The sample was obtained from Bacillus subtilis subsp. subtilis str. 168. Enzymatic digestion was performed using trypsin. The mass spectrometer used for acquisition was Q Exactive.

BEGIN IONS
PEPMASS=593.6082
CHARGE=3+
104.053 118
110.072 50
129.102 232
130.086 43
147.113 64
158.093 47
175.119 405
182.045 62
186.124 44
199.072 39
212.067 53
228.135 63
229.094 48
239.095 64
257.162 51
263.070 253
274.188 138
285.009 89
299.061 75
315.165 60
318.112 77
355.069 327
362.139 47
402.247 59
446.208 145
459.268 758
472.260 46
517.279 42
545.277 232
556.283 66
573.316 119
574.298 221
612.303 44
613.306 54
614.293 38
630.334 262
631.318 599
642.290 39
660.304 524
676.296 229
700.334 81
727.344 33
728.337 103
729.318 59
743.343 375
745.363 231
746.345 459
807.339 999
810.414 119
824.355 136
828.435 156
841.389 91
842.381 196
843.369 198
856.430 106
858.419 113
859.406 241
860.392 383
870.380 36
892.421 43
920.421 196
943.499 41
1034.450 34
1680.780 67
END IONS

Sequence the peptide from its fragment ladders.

From precursor m/z 593.6082 and charge 3+, the neutral mass comes to 1777.803 Da.

We read the y series from the C-terminus, starting from water plus a proton (19.018):
y1 175.119: +156.101 = R
y2 274.188: +99.069 = V
y? 574.298: +300.110 = a gap that could be H + Y, or N + W
y? 631.318: +57.020 = G
y? 745.363: +114.045 = N
y? 859.406: +114.043 = N
Subtracting the last y ion from MH+: 919.40 = a gap that this step does not resolve

b-ion series, N-terminus onward, starting at 1.007 (a proton):
b2 186.124: +185.117 = a gap that could be G + K
b3 315.165: +129.041 = E
b4 446.208: +131.043 = M
b5 545.277: +99.069 = V
b6 660.304: +115.027 = D
b7 807.339: +147.035 = M(+15.99)
b8 920.421: +113.082 = L/I

These singly charged ions give only part of the sequence: [185.117 Da]EMVDM[Oxidation]LNNG[300.110 Da]VR. Read L as L or I.

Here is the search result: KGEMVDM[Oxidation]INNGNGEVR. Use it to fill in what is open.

185.117 Da is KG, whose residues add up to 185.116.
300.110 Da is NGE, whose residues add up to 300.107.
The whole peptide comes to 1777.809 Da, against 1777.803 measured.

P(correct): 0.99
Peaks accounted for: imm(M) at 104.053 | y1-NH3 at 158.093 | y1 at 175.119 | b2 at 186.124 | int(IN) at 228.135 | int(NN) at 229.094 | y2-NH3 at 257.162 | int(DM[Oxidation]) at 263.070 | y2 at 274.188 | b3 at 315.165 | int(GEM) at 318.112 | int(VDM[Oxidation]) at 362.139 | b4 at 446.208 | a5 at 517.279 | b5 at 545.277 | y5-H2O at 556.283 | y5 at 574.298 | y6-H2O at 613.306 | y6-NH3 at 614.293 | y6 at 631.318 | b6-H2O at 642.290 | b6 at 660.304 | y7-H2O at 727.344 | y7-NH3 at 728.337 | b7-CH4SO at 743.343 | y7 at 745.363 | b7 at 807.339 | y8-H2O at 841.389 | y8-NH3 at 842.381 | b8-CH4SO at 856.430 | y8 at 859.406 | b8 at 920.421